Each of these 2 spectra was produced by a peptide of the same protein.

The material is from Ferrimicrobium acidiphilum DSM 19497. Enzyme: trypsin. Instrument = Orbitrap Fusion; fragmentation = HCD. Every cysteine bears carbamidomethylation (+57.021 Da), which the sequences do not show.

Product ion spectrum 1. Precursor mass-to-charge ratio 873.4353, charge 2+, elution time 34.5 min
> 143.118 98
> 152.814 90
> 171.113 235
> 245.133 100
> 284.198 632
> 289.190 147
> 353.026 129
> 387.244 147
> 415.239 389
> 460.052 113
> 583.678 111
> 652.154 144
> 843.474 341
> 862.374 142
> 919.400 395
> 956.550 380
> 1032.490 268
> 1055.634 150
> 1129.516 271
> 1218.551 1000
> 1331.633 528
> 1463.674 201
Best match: AVLMIGEIGGEEEEKAA (0.99)
Peak annotations: 1218.551 (y12) | 284.198 (b3) | 1331.633 (y13) | 919.400 (y9) | 415.239 (b4) | 1032.490 (y10) | 171.113 (b2) | 289.190 (y3) | 387.244 (a4) | 862.374 (y8) | 245.133 (LM internal) | 143.118 (a2)

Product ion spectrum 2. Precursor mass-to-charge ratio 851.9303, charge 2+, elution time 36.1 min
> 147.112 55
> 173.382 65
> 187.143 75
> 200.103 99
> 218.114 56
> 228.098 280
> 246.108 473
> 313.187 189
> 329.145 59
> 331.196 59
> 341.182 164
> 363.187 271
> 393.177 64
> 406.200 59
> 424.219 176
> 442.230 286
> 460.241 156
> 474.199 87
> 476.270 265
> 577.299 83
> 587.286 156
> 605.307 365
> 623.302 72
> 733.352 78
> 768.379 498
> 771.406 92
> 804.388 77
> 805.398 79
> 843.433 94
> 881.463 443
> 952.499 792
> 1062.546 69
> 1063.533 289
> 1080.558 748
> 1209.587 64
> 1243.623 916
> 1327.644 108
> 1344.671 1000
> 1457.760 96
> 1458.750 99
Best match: SGTLTYQALYELSQ[Deamidated]K (0.98)
Peak annotations: 1344.671 (y11) | 1243.623 (y10) | 952.499 (y8) | 1080.558 (y9) | 768.379 (y6) | 246.108 (b3) | 881.463 (y7) | 1063.533 (y9-NH3) | 442.230 (b5-H2O) | 228.098 (b3-H2O) | 363.187 (y3) | 476.270 (y4) | 313.187 (QAL internal) | 341.182 (b4-H2O) | 460.241 (b5) | 1327.644 (y11-NH3) | 200.103 (QA internal) | 1458.750 (y12 iso1) | 1457.760 (y12) | 805.398 (b8-H2O iso1) | 733.352 (b7-H2O) | 804.388 (b8-H2O) | 623.302 (b6) | 1062.546 (y9-H2O) | 1209.587 (b11-H2O) | 393.177 (TYQ internal) | 406.200 (LYE internal) | 218.114 (a3) | 147.112 (y1)

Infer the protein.
Succinate--CoA ligase [ADP-forming] subunit alpha (sucD, A0A0D8FSZ0).

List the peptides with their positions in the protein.
SGTLTYQALYELSQK (157-171), AVLMIGEIGGEEEEKAA (206-222).

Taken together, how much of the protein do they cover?
32 of its 294 residues (11%).